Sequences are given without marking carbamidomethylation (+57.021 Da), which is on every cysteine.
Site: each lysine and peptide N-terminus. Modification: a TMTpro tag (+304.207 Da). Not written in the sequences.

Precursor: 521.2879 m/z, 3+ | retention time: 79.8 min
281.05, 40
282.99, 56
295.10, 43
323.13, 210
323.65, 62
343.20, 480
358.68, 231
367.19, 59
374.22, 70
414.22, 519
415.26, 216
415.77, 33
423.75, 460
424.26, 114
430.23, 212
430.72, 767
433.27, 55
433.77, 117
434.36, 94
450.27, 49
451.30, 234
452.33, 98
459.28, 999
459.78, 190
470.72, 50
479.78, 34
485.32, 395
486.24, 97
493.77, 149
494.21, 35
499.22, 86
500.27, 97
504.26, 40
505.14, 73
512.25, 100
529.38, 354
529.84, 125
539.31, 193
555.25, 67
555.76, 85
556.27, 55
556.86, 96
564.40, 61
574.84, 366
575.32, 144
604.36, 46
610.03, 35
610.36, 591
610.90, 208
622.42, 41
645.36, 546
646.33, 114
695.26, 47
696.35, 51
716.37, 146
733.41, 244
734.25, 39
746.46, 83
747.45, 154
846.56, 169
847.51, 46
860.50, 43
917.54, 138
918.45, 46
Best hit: WIEIACAAPAR
Confidence: 0.99
PTMs: only the fixed ones
Error: +0.7 ppm
Backbone bonds with an ion: 7 of 10
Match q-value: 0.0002
From protein: D-hydantoinase (KY5_6703, A0A291QJ36)
Neutral mass: 1560.842 Da
Order taken from the database: W1-I2, P9-R11
Labelled peaks:
| m/z | ion |
|---|---|
| 323.13 | y6²⁺ |
| 343.20 | y3 |
| 358.68 | y7²⁺ |
| 414.22 | y4 |
| 423.75 | b4²⁺ |
| 450.27 | b5-H2O²⁺ |
| 459.28 | b5²⁺ |
| 479.78 | y9²⁺ |
| 485.32 | y5 |
| 486.24 | y5+i |
| 539.31 | b6²⁺ |
| 574.84 | b7²⁺ |
| 604.36 | b2 |
| 610.36 | b8²⁺ |
| 645.36 | y6 |
| 646.33 | y6+i |
| 716.37 | y7 |
| 733.41 | b3 |
| 734.25 | b3+i |
| 846.56 | b4 |
| 847.51 | b4+i |
| 917.54 | b5 |
| 918.45 | b5+i |

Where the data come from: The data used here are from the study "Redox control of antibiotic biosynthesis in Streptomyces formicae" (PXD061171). In terms of species, the sample is from Streptomyces formicae. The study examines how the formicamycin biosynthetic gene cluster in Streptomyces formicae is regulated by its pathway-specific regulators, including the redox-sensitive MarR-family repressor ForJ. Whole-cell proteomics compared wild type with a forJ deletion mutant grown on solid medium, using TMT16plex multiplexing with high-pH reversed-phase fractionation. Sample details: material: whole-cell biomass; medium: SFM agar; time: 5 days growth. The proteins underwent trypsin digestion. Fragmentation: CID; instrument: Orbitrap Eclipse. Fragment tolerance: 0.5 m/z.